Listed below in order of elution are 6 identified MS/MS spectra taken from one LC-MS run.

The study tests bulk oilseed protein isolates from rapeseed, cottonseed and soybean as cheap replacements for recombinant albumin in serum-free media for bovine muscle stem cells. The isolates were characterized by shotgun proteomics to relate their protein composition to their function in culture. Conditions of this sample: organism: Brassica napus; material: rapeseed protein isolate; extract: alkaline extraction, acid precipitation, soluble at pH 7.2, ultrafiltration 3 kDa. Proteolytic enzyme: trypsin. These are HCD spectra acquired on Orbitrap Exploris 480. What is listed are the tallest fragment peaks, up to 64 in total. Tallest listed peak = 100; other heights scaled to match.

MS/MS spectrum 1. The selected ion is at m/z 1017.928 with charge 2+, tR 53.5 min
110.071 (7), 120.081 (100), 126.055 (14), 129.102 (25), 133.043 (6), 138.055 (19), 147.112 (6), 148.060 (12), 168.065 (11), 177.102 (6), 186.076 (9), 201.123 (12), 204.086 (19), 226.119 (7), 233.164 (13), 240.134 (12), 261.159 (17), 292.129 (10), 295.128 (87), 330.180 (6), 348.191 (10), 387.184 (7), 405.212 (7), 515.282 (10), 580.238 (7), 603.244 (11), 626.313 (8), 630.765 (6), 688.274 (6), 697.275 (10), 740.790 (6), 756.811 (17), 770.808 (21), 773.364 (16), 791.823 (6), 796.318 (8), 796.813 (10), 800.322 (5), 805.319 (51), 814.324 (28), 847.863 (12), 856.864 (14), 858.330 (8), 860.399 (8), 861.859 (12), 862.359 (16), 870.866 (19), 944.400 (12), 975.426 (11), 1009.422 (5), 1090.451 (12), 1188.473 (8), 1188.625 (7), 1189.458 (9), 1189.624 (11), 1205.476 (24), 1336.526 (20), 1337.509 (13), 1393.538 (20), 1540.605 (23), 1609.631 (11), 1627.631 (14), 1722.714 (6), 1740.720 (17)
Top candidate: KEEKEESDDDMGFSLFE - 99%
Cleavages seen: 13 of 16
Precursor neutral mass: 2033.841 Da
Order not shown by the fragments: K1-E3
Fragment ions: F immonium at 120.08, y(2) at 295.13, b(14)-H2O++ at 805.32, b(14)++ at 814.32, b(10) at 1205.48, b(13) at 1540.61, b(13)++ at 770.81, b(11) at 1336.53, b(12) at 1393.54, b(15)++ at 870.87, internal LF at 261.16, b(15) at 1740.72, b(15)-NH3++ at 862.36, b(6) at 773.36, b(14) at 1627.63, internal LF-CO at 233.16, internal SL at 201.12, b(2)-H2O at 240.13, b(9) at 1090.45, y(1) at 148.06, b(16)++ at 944.40, b(15)-H2O++ at 861.86, b(10)++ at 603.24, b(14)-H2O at 1609.63, b(8) at 975.43, internal FSL at 348.19, b(4) at 515.28, b(12)++ at 697.28, internal GFS at 292.13, b(7) at 860.40, b(5)-H2O at 626.31, internal GFSL at 405.21, b(3) at 387.18, internal FSL-H2O at 330.18, b(12)-H2O++ at 688.27, b(15)-H2O at 1722.71, precursor-NH3++ at 1009.42

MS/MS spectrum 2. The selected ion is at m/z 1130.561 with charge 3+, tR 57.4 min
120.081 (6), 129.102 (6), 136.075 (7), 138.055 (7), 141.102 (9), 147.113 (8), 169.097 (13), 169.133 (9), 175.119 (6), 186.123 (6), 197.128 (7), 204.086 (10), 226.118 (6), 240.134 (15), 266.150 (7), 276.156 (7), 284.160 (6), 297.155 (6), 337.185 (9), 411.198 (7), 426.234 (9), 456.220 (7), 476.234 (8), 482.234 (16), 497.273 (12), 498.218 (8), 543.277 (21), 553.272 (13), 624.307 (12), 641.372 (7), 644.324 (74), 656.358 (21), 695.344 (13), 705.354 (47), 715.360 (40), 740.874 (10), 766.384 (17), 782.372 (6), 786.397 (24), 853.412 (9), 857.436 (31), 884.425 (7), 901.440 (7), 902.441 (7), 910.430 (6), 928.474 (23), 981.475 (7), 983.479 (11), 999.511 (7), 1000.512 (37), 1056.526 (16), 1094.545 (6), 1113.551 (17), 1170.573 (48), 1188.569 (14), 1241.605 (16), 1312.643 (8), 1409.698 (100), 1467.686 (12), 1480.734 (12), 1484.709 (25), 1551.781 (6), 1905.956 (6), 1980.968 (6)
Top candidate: NVTDLIMNVGAGGGGGAPVSAAAPAAGGGAAAAAPAAEEK - 99%
Cleavages seen: 22 of 39
Precursor neutral mass: 3388.661 Da
Order not shown by the fragments: N1-L5, M7-N8, G10-A17, P18-A21, P35-A36, A37-E38
Fragment ions: y(17) at 1409.70, y(6) at 644.32, y(14) at 1170.57, y(17)++ at 705.35, y(7) at 715.36, b(9) at 1000.51, y(9) at 857.44, b(17) at 1484.71, y(8) at 786.40, y(10) at 928.47, b(5) at 543.28, b(6) at 656.36, y(13) at 1113.55, y(15) at 1241.61, y(12) at 1056.53, internal AAP at 240.13, internal AP at 169.10, internal PVSAAA at 497.27, b(17)-NH3 at 1467.69, y(18) at 1480.73, b(9)-NH3 at 983.48, y(18)++ at 740.87, internal PVSAA at 426.23, internal AP-CO at 141.10, internal PV-CO at 169.13, y(1) at 147.11, y(4) at 476.23, internal PAAEE at 498.22, y(16) at 1312.64, y(11) at 999.51, internal PVS-H2O at 266.15, y(2) at 276.16, internal PV at 197.13, b(8) isotope at 902.44, y(10)-NH3++ at 456.22, b(8)-NH3 at 884.43, internal PAAGGG at 411.20, b(8) at 901.44, internal PVS at 284.16, internal GAP at 226.12, y(23) at 1905.96, b(23) at 1980.97, y(1)-H2O at 129.10, b(3)-H2O at 297.16, a(2) at 186.12, y(19) at 1551.78, y(28)-NH3++ at 1094.55

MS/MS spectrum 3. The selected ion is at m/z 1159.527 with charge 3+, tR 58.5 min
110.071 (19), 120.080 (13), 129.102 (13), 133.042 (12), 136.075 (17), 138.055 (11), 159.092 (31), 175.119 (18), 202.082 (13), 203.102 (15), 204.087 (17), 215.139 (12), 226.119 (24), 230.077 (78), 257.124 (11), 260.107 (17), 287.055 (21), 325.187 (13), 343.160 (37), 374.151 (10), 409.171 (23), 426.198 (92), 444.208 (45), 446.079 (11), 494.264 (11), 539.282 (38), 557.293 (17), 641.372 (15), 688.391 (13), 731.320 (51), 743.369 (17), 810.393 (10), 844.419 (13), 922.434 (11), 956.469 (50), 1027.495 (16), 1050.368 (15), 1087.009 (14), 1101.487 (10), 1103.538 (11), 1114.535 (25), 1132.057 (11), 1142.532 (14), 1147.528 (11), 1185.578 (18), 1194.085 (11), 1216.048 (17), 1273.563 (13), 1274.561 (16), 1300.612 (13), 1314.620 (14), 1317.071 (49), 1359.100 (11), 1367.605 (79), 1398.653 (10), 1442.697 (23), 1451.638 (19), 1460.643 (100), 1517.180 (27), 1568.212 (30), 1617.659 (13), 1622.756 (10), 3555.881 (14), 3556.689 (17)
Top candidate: DNLTLWTSDMQDDAADEIKEASAPKPTEEQQ - 99%
Cleavages seen: 14 of 30
Precursor neutral mass: 3475.559 Da
Order not shown by the fragments: D1-N2, M10-K19, P24-K25, P26-Q31
Fragment ions: y(26)++ at 1460.64, b(4)-H2O at 426.20, y(25)++ at 1367.61, b(2) at 230.08, y(6) at 731.32, y(8) at 956.47, y(24)++ at 1317.07, b(4) at 444.21, b(5)-H2O at 539.28, b(3) at 343.16, W immonium at 159.09, y(27)++ at 1517.18, y(10) at 1114.54, y(26)-H2O++ at 1451.64, y(11) at 1185.58, b(5) at 557.29, y(22)++ at 1216.05, b(6) at 743.37, internal MQ at 260.11, y(9) at 1027.50, y(12) at 1314.62, a(2) at 202.08, y(23)++ at 1273.56, b(7) at 844.42, internal LT at 215.14, y(2)-H2O at 257.12, y(25)-NH3++ at 1359.10

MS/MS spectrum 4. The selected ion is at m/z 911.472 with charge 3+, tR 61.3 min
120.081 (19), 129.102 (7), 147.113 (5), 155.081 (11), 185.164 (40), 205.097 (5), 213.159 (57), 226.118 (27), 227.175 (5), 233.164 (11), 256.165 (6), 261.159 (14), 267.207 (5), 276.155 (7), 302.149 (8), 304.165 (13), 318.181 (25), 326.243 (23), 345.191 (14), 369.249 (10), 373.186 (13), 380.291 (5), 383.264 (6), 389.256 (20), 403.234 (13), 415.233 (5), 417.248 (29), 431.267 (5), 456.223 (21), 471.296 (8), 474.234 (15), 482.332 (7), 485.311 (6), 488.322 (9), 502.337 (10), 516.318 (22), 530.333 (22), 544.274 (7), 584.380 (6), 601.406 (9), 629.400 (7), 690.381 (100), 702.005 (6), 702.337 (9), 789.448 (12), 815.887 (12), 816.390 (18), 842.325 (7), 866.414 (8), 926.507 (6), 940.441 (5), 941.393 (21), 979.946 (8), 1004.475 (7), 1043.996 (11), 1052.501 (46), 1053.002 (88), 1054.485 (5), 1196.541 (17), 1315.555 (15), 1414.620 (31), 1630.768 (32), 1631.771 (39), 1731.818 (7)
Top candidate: VILFGVPGAFTPTC[Carbamidomethyl]SMQHVPGFIEK - 90%
Cleavages seen: 11 of 24
Precursor neutral mass: 2731.394 Da
Order not shown by the fragments: V1-I2, F4-G5, P7-F10, P12-Q17, P20-I23
Fragment ions: y(6) at 690.38, y(19)++ isotope at 1053.00, b(2) at 213.16, y(19)++ at 1052.50, a(2) at 185.16, y(14) isotope at 1631.77, y(14) at 1630.77, internal LFGV at 417.25, internal PGA at 226.12, internal LFG at 318.18, b(3) at 326.24, b(5) at 530.33, F immonium at 120.08, y(14)++ isotope at 816.39, internal PGAFT at 474.23, internal PGAF at 373.19, internal FGV at 304.17, y(14)++ at 815.89, y(7) at 789.45, y(19)-NH3++ at 1044.00, a(5) at 502.34, a(6) at 601.41, y(15)++ at 866.41, internal PGF at 302.15, internal PGFIE at 544.27, b(6) at 629.40, y(15) at 1731.82, y(2) at 276.16, y(1)-H2O at 129.10, y(8) at 926.51, y(1) at 147.11, internal PGFI at 415.23, internal ILFG at 431.27

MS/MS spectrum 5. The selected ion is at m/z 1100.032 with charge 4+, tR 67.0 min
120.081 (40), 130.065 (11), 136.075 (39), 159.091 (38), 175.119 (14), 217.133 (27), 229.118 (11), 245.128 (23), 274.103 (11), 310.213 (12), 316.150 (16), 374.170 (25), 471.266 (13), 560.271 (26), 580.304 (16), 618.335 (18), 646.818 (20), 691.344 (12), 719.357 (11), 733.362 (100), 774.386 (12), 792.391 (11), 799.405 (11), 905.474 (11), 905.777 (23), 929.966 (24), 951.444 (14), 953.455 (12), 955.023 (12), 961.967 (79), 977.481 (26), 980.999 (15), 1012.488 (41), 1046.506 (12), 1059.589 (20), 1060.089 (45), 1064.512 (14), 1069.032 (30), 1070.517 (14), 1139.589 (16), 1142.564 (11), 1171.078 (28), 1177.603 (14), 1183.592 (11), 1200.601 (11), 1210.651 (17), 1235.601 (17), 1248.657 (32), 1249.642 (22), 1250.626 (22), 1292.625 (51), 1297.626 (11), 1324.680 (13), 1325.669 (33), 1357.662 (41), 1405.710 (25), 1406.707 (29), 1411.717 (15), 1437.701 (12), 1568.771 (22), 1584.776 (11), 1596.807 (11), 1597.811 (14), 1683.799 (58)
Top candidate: RTNVFDPFSLDLYDPFEGFLTPSGM[Oxidation]TNAPSKDVAAFTNAK - 90%
Cleavages seen: 18 of 39
Taxon: Brassica napus
Precursor neutral mass: 4396.099 Da
Order not shown by the fragments: R1-V4, P7-F8, P15-F16, P22-A28, P29-A35, F36-K40
Fragment ions: b(6) at 733.36, y(19)++ at 961.97, b(14) at 1683.80, b(11) at 1292.63, y(20)++ at 1012.49, y(26)++ at 1357.66, F immonium at 120.08, Y immonium at 136.08, y(12) at 1248.66, y(21)++ at 1069.03, b(12) isotope at 1406.71, y(23)++ at 1171.08, internal PF-CO at 217.13, b(8) at 977.48, internal PFSLD at 560.27, b(12) at 1405.71, internal PFE at 374.17, y(19)-CH4SO++ at 929.97, internal PF at 245.13, b(13) at 1568.77, b(11)++ at 646.82, b(5) at 618.34, y(24)++ at 1235.60, y(5) at 580.30, internal SLD at 316.15, b(10) at 1177.60, b(9) at 1064.51, b(4) at 471.27, internal PFEGFL at 691.34, y(19)-NH3++ at 953.46, b(9)-H2O at 1046.51, y(22)++ at 1142.56, internal LD at 229.12

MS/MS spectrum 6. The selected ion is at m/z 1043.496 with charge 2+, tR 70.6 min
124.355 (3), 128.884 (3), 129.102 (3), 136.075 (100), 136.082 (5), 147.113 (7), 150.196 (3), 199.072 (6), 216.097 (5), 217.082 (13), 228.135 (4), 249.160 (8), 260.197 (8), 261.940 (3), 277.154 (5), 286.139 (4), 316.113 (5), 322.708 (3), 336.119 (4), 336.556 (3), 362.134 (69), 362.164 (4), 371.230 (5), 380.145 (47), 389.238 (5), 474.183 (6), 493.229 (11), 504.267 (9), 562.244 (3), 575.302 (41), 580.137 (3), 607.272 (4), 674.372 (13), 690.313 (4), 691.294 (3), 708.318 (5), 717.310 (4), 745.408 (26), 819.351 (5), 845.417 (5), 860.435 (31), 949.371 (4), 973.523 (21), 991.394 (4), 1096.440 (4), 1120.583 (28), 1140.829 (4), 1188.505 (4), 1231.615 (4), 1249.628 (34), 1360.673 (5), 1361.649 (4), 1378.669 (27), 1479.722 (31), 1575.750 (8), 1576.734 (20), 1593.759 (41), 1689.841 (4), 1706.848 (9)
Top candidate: DTYLNTEEFIDAVADELK - 99%
Cleavages seen: 16 of 17
Precursor neutral mass: 2084.977 Da
Order not shown by the fragments: D1-T2
Fragment ions: Y immonium at 136.08, b(3)-H2O at 362.13, b(3) at 380.15, y(14) at 1593.76, y(5) at 575.30, y(11) at 1249.63, y(8) at 860.44, y(13) at 1479.72, y(10) at 1120.58, y(12) at 1378.67, y(7) at 745.41, y(9) at 973.52, y(14)-NH3 at 1576.73, b(2) at 217.08, y(6) at 674.37, b(4) at 493.23, y(15) at 1706.85, y(4) at 504.27, y(14)-H2O at 1575.75, y(2) at 260.20, internal YL-CO at 249.16, y(1) at 147.11, b(2)-H2O at 199.07, internal NTEE at 474.18, y(12)-H2O at 1360.67, y(15)-NH3++ at 845.42, y(3) at 389.24, internal NT at 216.10, b(6) at 708.32, y(3)-H2O at 371.23, internal YL at 277.15, internal ADE at 316.11, b(7)-H2O at 819.35, b(6)-H2O at 690.31, y(12)-NH3 at 1361.65, y(11)-H2O at 1231.62, b(9)-NH3 at 1096.44, b(5) at 607.27, internal DAV at 286.14, internal LN at 228.14, b(8)-NH3 at 949.37, y(1)-H2O at 129.10, b(6)-NH3 at 691.29